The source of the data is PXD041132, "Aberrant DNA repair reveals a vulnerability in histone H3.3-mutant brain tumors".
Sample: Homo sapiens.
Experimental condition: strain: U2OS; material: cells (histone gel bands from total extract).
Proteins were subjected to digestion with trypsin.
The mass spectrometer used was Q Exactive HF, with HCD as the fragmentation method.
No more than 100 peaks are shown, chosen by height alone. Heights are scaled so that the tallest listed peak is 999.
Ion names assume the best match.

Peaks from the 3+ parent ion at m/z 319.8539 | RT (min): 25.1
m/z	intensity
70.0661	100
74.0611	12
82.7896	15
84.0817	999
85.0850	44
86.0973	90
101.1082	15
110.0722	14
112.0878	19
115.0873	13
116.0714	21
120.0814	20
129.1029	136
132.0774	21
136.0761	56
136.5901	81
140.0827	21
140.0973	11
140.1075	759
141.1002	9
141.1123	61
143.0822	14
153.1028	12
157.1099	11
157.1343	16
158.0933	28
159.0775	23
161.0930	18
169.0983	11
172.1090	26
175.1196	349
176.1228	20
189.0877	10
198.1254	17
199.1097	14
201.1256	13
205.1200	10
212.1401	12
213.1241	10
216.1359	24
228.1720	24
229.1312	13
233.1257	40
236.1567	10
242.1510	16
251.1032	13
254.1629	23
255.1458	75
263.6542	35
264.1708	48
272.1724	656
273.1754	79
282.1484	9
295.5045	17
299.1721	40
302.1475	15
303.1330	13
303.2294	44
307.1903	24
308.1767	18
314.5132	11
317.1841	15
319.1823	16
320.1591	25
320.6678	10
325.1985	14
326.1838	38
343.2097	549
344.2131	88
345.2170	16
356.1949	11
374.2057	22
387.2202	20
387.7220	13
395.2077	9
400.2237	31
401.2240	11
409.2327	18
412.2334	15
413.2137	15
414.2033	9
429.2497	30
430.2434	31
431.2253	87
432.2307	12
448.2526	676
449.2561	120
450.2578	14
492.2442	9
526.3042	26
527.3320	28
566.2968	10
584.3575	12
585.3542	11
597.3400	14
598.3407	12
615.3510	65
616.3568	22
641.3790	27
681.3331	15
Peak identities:
175.1196 → y_1+
272.1724 → y_2+
136.5901 → y_2++
343.2097 → y_3+
172.1090 → y_3++
527.3320 → y_4+
264.1708 → y_4++
584.3575 → y_5+
641.3790 → y_6+
216.1359 → b_2+
317.1841 → b_3+
374.2057 → b_4+
431.2253 → b_5+
615.3510 → b_6+
308.1767 → b_6++
157.1099 → y_1-H2O+
158.0933 → y_1-NH3+
254.1629 → y_2-H2O+
255.1458 → y_2-NH3+
325.1985 → y_3-H2O+
326.1838 → y_3-NH3+
198.1254 → b_2-H2O+
199.1097 → b_2-NH3+
299.1721 → b_3-H2O+
356.1949 → b_4-H2O+
413.2137 → b_5-H2O+
414.2033 → b_5-NH3+
597.3400 → b_6-H2O+
101.1082 → a_1+
159.0775 → internal TG
161.0930 → internal ST-CO
169.0983 → internal AP
189.0877 → internal ST
242.1510 → internal GK[+56.0262]
303.1330 → internal STGG
400.2237 → internal TGGK[+56.0262]
70.0661 → immonium P
74.0611 → immonium T
84.0817 → immonium K-NH3
112.0878 → immonium R-NH3
85.0850 → immonium K-NH3 isotope
176.1228 → y_1+ isotope
273.1754 → y_2+ isotope
344.2131 → y_3+ isotope
345.2170 → y_3+ 2nd isotope
401.2240 → internal TGGK[+56.0262] isotope
432.2307 → b_5+ isotope
616.3568 → b_6+ isotope
Leading candidate: KSTGGK[+56.0262]APR, probability 90%
PTMs: propionylation on K6 | Precursor error: -0.5 ppm | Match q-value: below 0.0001